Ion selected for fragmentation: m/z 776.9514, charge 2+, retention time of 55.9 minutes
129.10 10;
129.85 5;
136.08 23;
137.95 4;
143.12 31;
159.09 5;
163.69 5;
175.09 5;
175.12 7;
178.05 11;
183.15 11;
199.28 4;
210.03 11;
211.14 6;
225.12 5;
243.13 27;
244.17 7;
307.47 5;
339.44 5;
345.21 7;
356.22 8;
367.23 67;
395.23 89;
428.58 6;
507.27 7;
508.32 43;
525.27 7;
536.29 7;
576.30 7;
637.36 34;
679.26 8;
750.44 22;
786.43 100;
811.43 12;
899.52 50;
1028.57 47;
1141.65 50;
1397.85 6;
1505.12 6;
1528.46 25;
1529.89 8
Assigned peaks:
244.17  y2
345.21  y3
576.30  y6
786.43  y8
899.52  y9
1028.57  y10
1141.65  y11
129.10  y1-H2O
225.12  b2-NH3
395.23  b4-NH3
508.32  b5-NH3
637.36  b6-NH3
750.44  b7-NH3
183.15  int. LP-CO
211.14  int. LP
243.13  int. LE
356.22  int. ILE
First choice: QIGILELPIGSSTPK
Match probability: 0.99
Theoretical neutral mass: 1551.8872 Da | Mass error: +0.7 ppm | Intensity explained: 65% | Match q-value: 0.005 | Organism: Dictyostelium discoideum | Measured neutral mass: 1551.888 Da | Order taken from the database: Q1-I4, P8-I9, G10-S12, P14-K15

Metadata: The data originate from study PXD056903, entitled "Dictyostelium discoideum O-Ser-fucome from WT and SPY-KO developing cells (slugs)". The sample was sourced from Dictyostelium discoideum. Experimental condition: strain: AX3; genotype: wild type; treatment: immunoprecipitation with anti-O-Ser-fucose antibody; extract: anti-FOS immunoprecipitate. The protein sample was treated with trypsin for digestion. The fragmentation method was HCD, and the measurements were made on Q Exactive Plus.